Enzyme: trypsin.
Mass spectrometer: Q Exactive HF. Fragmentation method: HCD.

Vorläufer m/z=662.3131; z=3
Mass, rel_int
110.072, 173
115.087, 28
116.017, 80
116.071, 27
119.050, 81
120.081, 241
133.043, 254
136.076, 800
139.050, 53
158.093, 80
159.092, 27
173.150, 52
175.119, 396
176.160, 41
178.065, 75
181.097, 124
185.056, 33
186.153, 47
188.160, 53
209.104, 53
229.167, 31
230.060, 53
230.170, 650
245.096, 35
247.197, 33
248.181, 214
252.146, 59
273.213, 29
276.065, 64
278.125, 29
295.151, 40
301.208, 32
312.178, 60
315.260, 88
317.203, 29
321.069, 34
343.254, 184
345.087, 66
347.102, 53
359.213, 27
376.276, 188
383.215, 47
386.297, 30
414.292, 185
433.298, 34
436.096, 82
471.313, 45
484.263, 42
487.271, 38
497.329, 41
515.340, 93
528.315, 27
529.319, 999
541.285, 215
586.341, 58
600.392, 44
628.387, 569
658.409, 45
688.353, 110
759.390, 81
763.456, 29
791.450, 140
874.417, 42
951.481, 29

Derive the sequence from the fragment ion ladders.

Taking the precursor at m/z 662.3131 with its charge of 3+, we get a neutral mass of 1983.917 Da.

Take water plus a proton (19.018) as the start and read the y series from the C-terminus:
y1 175.119: +156.101 = R
y2 312.178: +137.059 = H
y3 383.215: +71.037 = A
y4 484.263: +101.048 = T
y5 541.285: +57.022 = G
y6 688.353: +147.068 = F
y7 759.390: +71.037 = A
y8 874.417: +115.027 = D
From the last y ion to the whole peptide (MH+): 1110.51 = an unassigned stretch

b ladder as read from the N-terminus, with a proton (1.007) as the base:
b1 343.254: +342.247 = L/I with the terminal +229.16
b2 414.292: +71.038 = A
b3 529.319: +115.027 = D
b4 628.387: +99.068 = V
b5 791.450: +163.063 = Y
b6 951.481: +160.031 = C(+57.02)

Across the two ladders, b 951.481 to the complement of y 874.417: 160.03 = C(+57.02)

The spectrum matches (+229.16)-LADVYC(+57.02)C(+57.02)DAFGTAHR, whose calculated mass is 1983.913 Da. The masses do not tell L from I, so that choice is not read from the ladders.

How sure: 0.99
Fragment ions:
- b3, 529.319
- immonium Y, 136.076
- whole tag, 230.170
- b4, 628.387
- y1, 175.119
- immonium C(cam), 133.043
- immonium F, 120.081
- y5, 541.285
- b2, 414.292
- b1, 343.254
- immonium H, 110.072
- b5, 791.450
- y6, 688.353
- a1, 315.260
- int. C(+57.02)C(+57.02)D, 436.096
- y7, 759.390
- y1-NH3, 158.093
- int. C(+57.02)D, 276.065
- y2, 312.178
- int. AH, 209.104
- int. C(+57.02)DA, 347.102
- y3, 383.215
- a4, 600.392
- y4, 484.263
- y8, 874.417
- y2-NH3, 295.151
- int. C(+57.02)C(+57.02), 321.069
- a2, 386.297
- a5, 763.456
- b6, 951.481